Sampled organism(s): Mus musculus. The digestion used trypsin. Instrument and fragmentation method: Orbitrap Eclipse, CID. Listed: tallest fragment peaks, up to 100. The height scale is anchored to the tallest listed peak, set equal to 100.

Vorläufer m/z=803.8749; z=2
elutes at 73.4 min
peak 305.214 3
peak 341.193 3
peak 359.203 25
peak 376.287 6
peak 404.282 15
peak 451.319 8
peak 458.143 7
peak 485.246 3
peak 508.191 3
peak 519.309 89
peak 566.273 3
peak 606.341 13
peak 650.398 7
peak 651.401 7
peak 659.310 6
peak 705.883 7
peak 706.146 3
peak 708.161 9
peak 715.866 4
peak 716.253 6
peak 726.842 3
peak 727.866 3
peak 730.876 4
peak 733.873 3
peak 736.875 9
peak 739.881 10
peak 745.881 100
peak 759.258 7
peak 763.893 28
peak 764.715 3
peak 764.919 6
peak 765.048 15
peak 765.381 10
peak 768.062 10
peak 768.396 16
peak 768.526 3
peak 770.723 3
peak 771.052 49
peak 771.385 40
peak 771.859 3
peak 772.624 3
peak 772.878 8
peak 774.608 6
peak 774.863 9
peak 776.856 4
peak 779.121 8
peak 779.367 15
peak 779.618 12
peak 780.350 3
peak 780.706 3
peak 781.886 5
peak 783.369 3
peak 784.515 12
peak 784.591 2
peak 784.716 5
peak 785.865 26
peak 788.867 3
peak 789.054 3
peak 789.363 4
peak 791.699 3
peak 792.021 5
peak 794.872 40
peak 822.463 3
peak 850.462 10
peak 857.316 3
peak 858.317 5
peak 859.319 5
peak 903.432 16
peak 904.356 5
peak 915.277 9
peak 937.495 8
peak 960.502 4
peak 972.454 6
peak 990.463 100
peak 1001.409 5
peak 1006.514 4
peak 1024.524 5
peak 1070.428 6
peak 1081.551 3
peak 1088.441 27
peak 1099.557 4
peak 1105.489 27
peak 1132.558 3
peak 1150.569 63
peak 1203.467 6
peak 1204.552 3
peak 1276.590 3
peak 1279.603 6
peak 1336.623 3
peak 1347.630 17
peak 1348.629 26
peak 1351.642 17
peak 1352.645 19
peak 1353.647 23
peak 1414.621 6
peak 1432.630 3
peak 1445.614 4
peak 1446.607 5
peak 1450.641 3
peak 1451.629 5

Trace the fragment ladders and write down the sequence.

Precursor m/z 803.8749, charge 2+, neutral mass 1605.735 Da.

y ladder as read from the C-terminus, with water plus a proton (19.018) as the base:
y 359.203: +340.185 = an unassigned stretch
y 904.356: +545.153 = an unassigned stretch
y 1001.409: +97.053 = P
y 1088.441: +87.032 = S
y 1203.467: +115.026 = D
Spacing between the final y ion and MH+: 403.28 = V with the terminal +304.21

b series from the N-terminal end, starting value H+ (1.007):
b1 404.282: +403.275 = V with the terminal +304.21
b2 519.309: +115.027 = D
b3 606.341: +87.032 = S
b5 850.462: +244.121 = maybe F + P, or L/I + M; order not shown
b6 937.495: +87.033 = S
b7 1024.524: +87.029 = S
b8 1081.551: +57.027 = G
b 1432.630: +351.079 = an unassigned stretch
Beyond the last b ion, up to the whole peptide (MH+, less water): 156.10 = R

The complement of y 904.356 lies 147.07 from b 850.462: F
The complement of y 359.203 lies 167.00 from b 1081.551: S(+79.97)
The complement of y 359.203 lies 184.08 from b 1432.630: maybe P + S; order not shown

The steps fix [+304.2071]-VDSPFSSGS[+79.9663]<184.08>R, where a mass stands for residues that they leave open.

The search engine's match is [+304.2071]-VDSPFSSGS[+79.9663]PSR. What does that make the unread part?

PS accounts for the 184.08 gap (calc. 184.085).
The peptide's calculated mass is 1605.736 Da.

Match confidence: 0.99
Explained peaks:
  359.20 y3
  904.36 y8
  1001.41 y9
  1088.44 y10
  1203.47 y11
  404.28 b1
  519.31 b2
  606.34 b3
  850.46 b5
  937.50 b6
  1024.52 b7
  1081.55 b8
  1432.63 b11
  341.19 y3-H2O
  508.19 y4-H2O
  485.25 y5-H3PO4
  659.31 y7-H3PO4
  903.43 y9-H3PO4
  990.46 y10-H3PO4
  1070.43 y10-H2O
  1105.49 y11-H3PO4
  1006.51 b7-H2O
  1150.57 b9-H3PO4
  1414.62 b11-H2O
  376.29 a1
  822.46 a5
  794.87 p-H2O^2
  305.21 tag ion